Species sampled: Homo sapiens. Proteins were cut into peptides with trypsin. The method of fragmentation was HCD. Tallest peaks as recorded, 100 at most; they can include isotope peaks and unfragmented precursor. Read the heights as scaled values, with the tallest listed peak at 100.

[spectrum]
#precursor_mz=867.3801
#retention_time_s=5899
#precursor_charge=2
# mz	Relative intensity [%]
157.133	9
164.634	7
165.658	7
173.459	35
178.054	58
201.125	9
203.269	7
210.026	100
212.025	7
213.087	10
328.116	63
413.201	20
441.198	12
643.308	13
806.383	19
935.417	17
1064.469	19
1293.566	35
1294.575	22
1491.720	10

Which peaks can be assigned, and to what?
643.308,y5
806.383,y6
935.417,y7
1064.469,y8
1293.566,y10
213.087,b2
328.116,b3
441.198,b4
413.201,a4
1294.575,y10+i

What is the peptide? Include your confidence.
#1 PDDITQEEYGEFYK (confident, 99%)

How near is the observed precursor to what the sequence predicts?
The m/z should be 867.3807 in theory, so the error is -0.7 ppm.

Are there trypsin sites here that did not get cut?
There are none.